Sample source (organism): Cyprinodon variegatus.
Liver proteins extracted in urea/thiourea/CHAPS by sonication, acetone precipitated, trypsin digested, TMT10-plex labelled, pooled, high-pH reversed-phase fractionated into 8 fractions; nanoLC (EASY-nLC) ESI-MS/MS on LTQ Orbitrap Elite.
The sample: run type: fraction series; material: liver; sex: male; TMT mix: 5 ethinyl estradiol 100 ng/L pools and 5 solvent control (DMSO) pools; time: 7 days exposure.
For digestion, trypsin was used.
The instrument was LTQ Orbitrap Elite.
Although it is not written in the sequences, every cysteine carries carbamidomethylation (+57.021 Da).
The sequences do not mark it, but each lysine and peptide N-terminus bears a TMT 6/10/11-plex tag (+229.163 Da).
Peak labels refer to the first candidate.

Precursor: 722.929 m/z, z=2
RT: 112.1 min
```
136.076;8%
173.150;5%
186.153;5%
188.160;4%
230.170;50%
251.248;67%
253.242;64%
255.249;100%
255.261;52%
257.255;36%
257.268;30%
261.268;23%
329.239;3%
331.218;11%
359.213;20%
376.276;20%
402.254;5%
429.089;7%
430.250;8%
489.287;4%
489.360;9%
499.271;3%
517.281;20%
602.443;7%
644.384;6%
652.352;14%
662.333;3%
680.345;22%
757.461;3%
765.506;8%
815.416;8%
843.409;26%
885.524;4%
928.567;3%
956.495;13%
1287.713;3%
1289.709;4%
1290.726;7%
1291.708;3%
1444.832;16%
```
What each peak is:
376.276  y1 +K
489.360  y2 +I
602.443  y3 +L
765.506  y4 +Y
928.567  y5 +Y
359.213  b1 +E
430.250  b2 +A
517.281  b3 +S
680.345  b4 +Y
843.409  b5 +Y
956.495  b6 +L
499.271  b3-H2O
662.333  b4-H2O
331.218  a1
402.254  a2
489.287  a3
652.352  a4
815.416  a5
136.076  imm(Y)
230.170  whole tag
Putative peptide: EASYYLIK
Confidence: 99%
Formula: C63[13C]8H111N11[15N]2O18; Theoretical neutral mass: 1443.8379 Da; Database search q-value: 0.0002